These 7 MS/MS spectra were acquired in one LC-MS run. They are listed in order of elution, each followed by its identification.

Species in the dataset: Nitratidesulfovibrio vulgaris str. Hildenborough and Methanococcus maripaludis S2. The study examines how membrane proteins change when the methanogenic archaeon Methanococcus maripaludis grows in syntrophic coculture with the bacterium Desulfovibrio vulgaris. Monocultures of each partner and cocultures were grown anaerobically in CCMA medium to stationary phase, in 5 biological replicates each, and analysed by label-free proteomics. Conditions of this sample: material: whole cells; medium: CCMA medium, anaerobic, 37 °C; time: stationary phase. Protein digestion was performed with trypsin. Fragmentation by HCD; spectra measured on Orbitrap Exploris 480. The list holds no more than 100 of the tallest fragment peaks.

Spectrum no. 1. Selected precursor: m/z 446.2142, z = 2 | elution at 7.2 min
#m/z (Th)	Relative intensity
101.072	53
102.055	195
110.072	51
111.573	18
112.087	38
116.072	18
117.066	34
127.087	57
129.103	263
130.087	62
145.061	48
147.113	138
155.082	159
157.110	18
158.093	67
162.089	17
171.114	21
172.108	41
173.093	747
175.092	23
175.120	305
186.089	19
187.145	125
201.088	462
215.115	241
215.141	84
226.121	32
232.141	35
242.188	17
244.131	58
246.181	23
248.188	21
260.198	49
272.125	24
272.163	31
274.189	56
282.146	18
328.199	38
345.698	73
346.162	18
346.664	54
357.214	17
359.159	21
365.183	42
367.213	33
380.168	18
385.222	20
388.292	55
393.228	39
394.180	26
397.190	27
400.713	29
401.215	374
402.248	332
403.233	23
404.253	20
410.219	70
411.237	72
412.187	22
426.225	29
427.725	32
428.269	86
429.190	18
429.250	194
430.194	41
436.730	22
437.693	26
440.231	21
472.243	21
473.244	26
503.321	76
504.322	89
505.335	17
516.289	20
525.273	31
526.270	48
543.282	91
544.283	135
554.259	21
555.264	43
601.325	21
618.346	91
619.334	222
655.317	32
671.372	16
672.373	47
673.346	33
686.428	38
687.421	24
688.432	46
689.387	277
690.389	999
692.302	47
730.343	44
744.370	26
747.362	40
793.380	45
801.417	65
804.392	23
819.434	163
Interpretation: SGQDTEVR
Match confidence: 0.90
Marked peaks: 175.120 is y1 | 274.189 is y2 | 403.233 is y3 | 747.362 is y6 | 804.392 is y7 | 145.061 is b2 | 157.110 is y1-H2O | 158.093 is y1-NH3 | 385.222 is y3-H2O | 244.131 is y4-NH3²⁺ | 730.343 is y6-NH3 | 365.183 is y6-H2O²⁺ | 394.180 is y7-NH3²⁺ | 117.066 is a2 | 101.072 is imm. Q | 102.055 is imm. E | 112.087 is imm. R-NH3

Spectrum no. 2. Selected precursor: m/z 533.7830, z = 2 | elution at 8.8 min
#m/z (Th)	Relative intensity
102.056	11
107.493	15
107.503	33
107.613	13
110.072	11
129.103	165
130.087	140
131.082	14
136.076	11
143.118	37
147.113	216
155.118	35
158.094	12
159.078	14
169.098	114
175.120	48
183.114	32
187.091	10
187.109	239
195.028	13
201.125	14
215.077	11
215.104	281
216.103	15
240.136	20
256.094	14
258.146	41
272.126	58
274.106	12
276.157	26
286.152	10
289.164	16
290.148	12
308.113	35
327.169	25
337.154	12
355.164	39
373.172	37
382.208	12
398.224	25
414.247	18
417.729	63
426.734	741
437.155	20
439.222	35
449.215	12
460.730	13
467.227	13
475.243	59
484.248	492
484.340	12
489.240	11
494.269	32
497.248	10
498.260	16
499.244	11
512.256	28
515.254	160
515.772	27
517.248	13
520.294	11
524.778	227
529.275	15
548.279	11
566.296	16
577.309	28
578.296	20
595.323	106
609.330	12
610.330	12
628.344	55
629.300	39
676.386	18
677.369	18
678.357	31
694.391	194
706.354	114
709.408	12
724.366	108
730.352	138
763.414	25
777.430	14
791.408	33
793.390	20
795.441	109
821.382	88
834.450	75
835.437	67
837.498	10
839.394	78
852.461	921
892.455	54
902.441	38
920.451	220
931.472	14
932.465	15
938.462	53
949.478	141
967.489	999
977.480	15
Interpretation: VDGTVRYEK
Match confidence: 0.99
Marked peaks: 147.113 is y1 | 276.157 is y2 | 439.222 is y3 | 595.323 is y4 | 694.391 is y5 | 795.441 is y6 | 398.224 is y6²⁺ | 852.461 is y7 | 426.734 is y7²⁺ | 967.489 is y8 | 484.248 is y8²⁺ | 215.104 is b2 | 272.126 is b3 | 373.172 is b4 | 628.344 is b6 | 791.408 is b7 | 920.451 is b8 | 460.730 is b8²⁺ | 129.103 is y1-H2O | 130.087 is y1-NH3 | 258.146 is y2-H2O | 577.309 is y4-H2O | 578.296 is y4-NH3 | 676.386 is y5-H2O | 677.369 is y5-NH3 | 777.430 is y6-H2O | 834.450 is y7-H2O | 835.437 is y7-NH3 | 417.729 is y7-H2O²⁺ | 949.478 is y8-H2O | 475.243 is y8-H2O²⁺ | 355.164 is b4-H2O | 610.330 is b6-H2O | 902.441 is b8-H2O | 187.109 is a2 | 763.414 is a7 | 892.455 is a8 | 524.778 is precursor-H2O²⁺ | 131.082 is int GT-CO | 159.078 is int GT | 183.114 is int TV-H2O | 201.125 is int TV | 256.094 is int DGT-H2O | 274.106 is int DGT | 414.247 is int GTVR | 449.215 is int RYE | 520.294 is int TVRY | 102.056 is imm. E | 136.076 is imm. Y

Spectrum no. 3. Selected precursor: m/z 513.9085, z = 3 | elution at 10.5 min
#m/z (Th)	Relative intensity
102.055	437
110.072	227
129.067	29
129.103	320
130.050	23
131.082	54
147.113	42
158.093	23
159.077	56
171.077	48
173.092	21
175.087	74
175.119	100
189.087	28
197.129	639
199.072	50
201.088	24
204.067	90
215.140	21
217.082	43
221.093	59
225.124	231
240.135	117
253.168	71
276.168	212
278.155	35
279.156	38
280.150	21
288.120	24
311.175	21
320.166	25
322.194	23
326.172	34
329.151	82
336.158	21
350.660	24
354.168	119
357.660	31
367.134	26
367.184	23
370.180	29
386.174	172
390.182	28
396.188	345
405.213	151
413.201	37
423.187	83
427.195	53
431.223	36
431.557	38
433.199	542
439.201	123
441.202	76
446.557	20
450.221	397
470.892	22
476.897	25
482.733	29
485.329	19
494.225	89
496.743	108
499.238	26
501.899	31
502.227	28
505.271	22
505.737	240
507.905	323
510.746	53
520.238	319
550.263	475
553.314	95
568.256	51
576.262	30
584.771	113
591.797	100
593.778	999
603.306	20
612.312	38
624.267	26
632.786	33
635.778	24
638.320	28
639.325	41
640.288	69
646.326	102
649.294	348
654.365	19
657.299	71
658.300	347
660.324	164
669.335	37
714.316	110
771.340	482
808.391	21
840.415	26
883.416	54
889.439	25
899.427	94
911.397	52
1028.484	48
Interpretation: (-17.03)-QLESAEKGGHDETR
Match confidence: 0.99
Marked peaks: 175.119 is y1 | 276.168 is y2 | 405.213 is y3 | 520.238 is y4 | 657.299 is y5 | 329.151 is y5²⁺ | 714.316 is y6 | 357.660 is y6²⁺ | 771.340 is y7 | 386.174 is y7²⁺ | 899.427 is y8 | 450.221 is y8²⁺ | 1028.484 is y9 | 550.263 is y10²⁺ | 593.778 is y11²⁺ | 396.188 is y11³⁺ | 658.300 is y12²⁺ | 439.201 is y12³⁺ | 476.897 is y13³⁺ | 225.124 is b2 | 354.168 is b3 | 441.202 is b4 | 883.416 is b9 | 510.746 is b10²⁺ | 568.256 is b11²⁺ | 158.093 is y1-NH3 | 502.227 is y4-H2O | 505.737 is y9-H2O²⁺ | 584.771 is y11-H2O²⁺ | 649.294 is y12-H2O²⁺ | 336.158 is b3-H2O | 423.187 is b4-H2O | 494.225 is b5-H2O | 808.391 is b8-H2O | 624.267 is b12-NH3²⁺ | 197.129 is a2 | 326.172 is a3 | 413.201 is a4 | 507.905 is precursor-H2O³⁺ | 131.082 is int SA-CO | 159.077 is int SA | 173.092 is int AE-CO | 189.087 is int ES-CO | 199.072 is int ES-H2O | 201.088 is int AE | 217.082 is int ES | 288.120 is int ESA | 367.134 is int GGHD | 102.055 is imm. E | 110.072 is imm. H

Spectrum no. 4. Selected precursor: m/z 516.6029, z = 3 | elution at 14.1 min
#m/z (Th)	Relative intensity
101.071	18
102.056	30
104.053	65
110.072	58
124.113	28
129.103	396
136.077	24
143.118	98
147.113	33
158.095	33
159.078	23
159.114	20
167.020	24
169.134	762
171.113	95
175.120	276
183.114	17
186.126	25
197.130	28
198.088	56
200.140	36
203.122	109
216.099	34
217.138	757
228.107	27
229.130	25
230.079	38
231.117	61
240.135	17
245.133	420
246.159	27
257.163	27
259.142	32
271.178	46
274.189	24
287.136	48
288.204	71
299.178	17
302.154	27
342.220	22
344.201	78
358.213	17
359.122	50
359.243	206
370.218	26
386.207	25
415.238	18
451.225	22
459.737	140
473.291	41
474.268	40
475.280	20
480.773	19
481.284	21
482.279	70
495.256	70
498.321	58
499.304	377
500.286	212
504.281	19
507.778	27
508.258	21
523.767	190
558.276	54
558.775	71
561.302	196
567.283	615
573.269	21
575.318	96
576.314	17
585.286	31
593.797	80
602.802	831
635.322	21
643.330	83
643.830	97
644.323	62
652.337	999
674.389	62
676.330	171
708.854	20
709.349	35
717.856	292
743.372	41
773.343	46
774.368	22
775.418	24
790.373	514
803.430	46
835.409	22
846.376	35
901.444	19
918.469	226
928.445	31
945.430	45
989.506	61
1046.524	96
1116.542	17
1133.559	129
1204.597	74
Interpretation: LMVASGAKNDSDLAR
Match confidence: 0.99
Marked peaks: 175.120 is y1 | 246.159 is y2 | 359.243 is y3 | 474.268 is y4 | 561.302 is y5 | 676.330 is y6 | 790.373 is y7 | 918.469 is y8 | 459.737 is y8²⁺ | 989.506 is y9 | 495.256 is y9²⁺ | 1046.524 is y10 | 523.767 is y10²⁺ | 1133.559 is y11 | 567.283 is y11²⁺ | 1204.597 is y12 | 602.802 is y12²⁺ | 652.337 is y13²⁺ | 717.856 is y14²⁺ | 245.133 is b2 | 344.201 is b3 | 415.238 is b4 | 158.095 is y1-NH3 | 229.130 is y2-NH3 | 773.343 is y7-NH3 | 901.444 is y8-NH3 | 451.225 is y8-NH3²⁺ | 1116.542 is y11-NH3 | 558.276 is y11-H2O²⁺ | 558.775 is y11-NH3²⁺ | 593.797 is y12-H2O²⁺ | 643.330 is y13-H2O²⁺ | 708.854 is y14-H2O²⁺ | 709.349 is y14-NH3²⁺ | 217.138 is a2 | 143.118 is int VA-CO | 159.078 is int AS | 171.113 is int VA | 198.088 is int ASG-H2O | 200.140 is int AK | 203.122 is int MV-CO | 216.099 is int ASG | 230.079 is int ND | 231.117 is int MV | 257.163 is int GAK | 287.136 is int ASGA | 302.154 is int MVA | 104.053 is imm. M | 643.830 is y13-H2O²⁺ isotope

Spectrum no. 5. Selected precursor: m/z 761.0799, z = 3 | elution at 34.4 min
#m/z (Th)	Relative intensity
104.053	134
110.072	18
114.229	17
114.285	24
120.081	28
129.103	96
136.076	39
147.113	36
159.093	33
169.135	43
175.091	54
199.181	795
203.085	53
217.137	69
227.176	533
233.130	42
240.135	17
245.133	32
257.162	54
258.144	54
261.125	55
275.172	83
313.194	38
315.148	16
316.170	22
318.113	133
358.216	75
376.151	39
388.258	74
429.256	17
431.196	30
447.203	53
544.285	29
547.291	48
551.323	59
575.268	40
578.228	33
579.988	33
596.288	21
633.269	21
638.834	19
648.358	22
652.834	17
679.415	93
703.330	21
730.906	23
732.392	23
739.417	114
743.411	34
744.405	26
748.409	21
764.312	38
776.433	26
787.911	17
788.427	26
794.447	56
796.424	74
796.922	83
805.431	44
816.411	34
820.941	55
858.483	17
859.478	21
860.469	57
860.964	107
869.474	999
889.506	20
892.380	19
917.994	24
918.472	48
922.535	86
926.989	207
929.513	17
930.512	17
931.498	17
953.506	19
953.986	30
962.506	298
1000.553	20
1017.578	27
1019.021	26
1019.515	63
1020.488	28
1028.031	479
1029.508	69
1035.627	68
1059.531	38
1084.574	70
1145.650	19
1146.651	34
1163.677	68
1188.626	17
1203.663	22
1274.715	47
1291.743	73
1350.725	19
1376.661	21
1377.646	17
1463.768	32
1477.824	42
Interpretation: LLMADPYWQQLKDKYLQK
Match confidence: 0.99
Marked peaks: 147.113 is y1 | 275.172 is y2 | 388.258 is y3 | 551.323 is y4 | 679.415 is y5 | 794.447 is y6 | 922.535 is y7 | 1035.627 is y8 | 1163.677 is y9 | 1291.743 is y10 | 1477.824 is y11 | 739.417 is y11²⁺ | 820.941 is y12²⁺ | 869.474 is y13²⁺ | 926.989 is y14²⁺ | 962.506 is y15²⁺ | 1028.031 is y16²⁺ | 1084.574 is y17²⁺ | 227.176 is b2 | 358.216 is b3 | 429.256 is b4 | 544.285 is b5 | 129.103 is y1-H2O | 257.162 is y2-H2O | 258.144 is y2-NH3 | 776.433 is y6-H2O | 1146.651 is y9-NH3 | 1274.715 is y10-NH3 | 730.906 is y11-NH3²⁺ | 860.469 is y13-H2O²⁺ | 860.964 is y13-NH3²⁺ | 917.994 is y14-H2O²⁺ | 918.472 is y14-NH3²⁺ | 953.506 is y15-H2O²⁺ | 953.986 is y15-NH3²⁺ | 1019.021 is y16-H2O²⁺ | 1019.515 is y16-NH3²⁺ | 199.181 is a2 | 175.091 is int MA-CO | 203.085 is int MA | 217.137 is int LM-CO | 233.130 is int PY-CO | 245.133 is int LM | 261.125 is int PY | 315.148 is int WQ | 316.170 is int LMA | 318.113 is int MAD | 376.151 is int DPY | 431.196 is int LMAD | 447.203 is int PYW | 575.268 is int PYWQ | 816.411 is int PYWQQL | 104.053 is imm. M | 136.076 is imm. Y | 159.093 is imm. W

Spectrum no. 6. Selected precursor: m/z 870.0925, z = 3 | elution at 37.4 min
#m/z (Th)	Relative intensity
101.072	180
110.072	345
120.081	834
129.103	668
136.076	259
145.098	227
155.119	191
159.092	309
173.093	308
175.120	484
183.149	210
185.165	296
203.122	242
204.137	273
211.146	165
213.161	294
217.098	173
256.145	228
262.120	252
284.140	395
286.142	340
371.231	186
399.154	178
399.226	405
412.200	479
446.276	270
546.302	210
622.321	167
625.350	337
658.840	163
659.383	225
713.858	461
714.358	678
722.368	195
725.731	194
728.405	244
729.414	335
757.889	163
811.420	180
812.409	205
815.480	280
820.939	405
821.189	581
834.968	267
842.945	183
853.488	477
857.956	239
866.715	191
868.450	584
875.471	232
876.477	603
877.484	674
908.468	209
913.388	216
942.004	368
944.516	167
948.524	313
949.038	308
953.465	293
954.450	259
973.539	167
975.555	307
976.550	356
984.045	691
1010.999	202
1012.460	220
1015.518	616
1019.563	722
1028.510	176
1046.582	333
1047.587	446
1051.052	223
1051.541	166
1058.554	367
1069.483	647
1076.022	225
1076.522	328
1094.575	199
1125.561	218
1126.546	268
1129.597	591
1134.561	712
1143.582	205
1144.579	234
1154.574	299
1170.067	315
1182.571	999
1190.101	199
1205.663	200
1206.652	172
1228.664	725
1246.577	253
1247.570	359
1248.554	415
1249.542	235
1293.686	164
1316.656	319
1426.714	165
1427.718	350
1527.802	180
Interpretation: VMGEVMHEVGIPWQFGWGQHVGK
Match confidence: 0.90
Marked peaks: 204.137 is y2 | 625.350 is y6 | 811.420 is y7 | 868.450 is y8 | 1015.518 is y9 | 1143.582 is y10 | 1426.714 is y12 | 713.858 is y12²⁺ | 913.388 is b8 | 1012.460 is b9 | 1069.483 is b10 | 1182.571 is b11 | 129.103 is y1-H2O | 1126.546 is y10-NH3 | 1246.577 is y22-NH3²⁺ | 1076.022 is b19-H2O²⁺ | 203.122 is a2 | 1154.574 is a11 | 286.142 is int GEV | 399.226 is int EVGI | 412.200 is int PWQ | 101.072 is imm. Q | 110.072 is imm. H | 120.081 is imm. F | 159.092 is imm. W | 714.358 is y12²⁺ isotope | 1076.522 is b19-H2O²⁺ isotope | 1144.579 is y10 isotope

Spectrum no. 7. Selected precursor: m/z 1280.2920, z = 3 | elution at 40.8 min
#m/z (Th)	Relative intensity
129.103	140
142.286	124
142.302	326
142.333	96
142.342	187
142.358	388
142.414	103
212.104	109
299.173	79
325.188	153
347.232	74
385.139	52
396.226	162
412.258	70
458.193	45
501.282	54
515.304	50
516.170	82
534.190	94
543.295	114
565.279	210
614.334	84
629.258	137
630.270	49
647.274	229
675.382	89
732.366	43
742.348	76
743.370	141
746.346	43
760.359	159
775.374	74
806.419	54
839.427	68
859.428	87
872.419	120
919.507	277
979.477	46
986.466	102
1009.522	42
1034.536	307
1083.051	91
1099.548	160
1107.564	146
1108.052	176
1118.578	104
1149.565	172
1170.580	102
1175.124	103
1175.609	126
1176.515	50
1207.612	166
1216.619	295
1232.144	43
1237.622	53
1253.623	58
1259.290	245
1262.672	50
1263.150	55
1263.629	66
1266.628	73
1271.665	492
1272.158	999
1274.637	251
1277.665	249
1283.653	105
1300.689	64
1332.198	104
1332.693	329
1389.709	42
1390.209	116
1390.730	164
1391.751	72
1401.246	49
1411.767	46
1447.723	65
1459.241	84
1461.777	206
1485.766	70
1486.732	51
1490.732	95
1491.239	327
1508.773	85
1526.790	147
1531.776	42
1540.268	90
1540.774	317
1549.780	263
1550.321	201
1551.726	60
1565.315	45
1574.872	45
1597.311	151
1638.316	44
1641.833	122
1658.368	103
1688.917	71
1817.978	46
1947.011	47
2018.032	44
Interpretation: EGSEMLIVSDDPSKVEAAFGVKPEGTSVWLDGVM(+15.99)SR
Match confidence: 0.90
Marked peaks: 565.279 is y5 | 979.477 is y8 | 1266.628 is y11 | 775.374 is y14²⁺ | 839.427 is y15²⁺ | 1283.653 is y24²⁺ | 1332.198 is y25²⁺ | 1389.709 is y26²⁺ | 1490.732 is y28²⁺ | 1540.268 is y29²⁺ | 534.190 is b5 | 647.274 is b6 | 760.359 is b7 | 859.428 is b8 | 1176.515 is b11 | 501.282 is y5-CH4SO | 743.370 is y14-CH4SO²⁺ | 385.139 is b4-H2O | 629.258 is b6-H2O | 742.348 is b7-H2O | 732.366 is a7 | 1390.209 is y26²⁺ isotope | 1491.239 is y28²⁺ isotope | 1540.774 is y29²⁺ isotope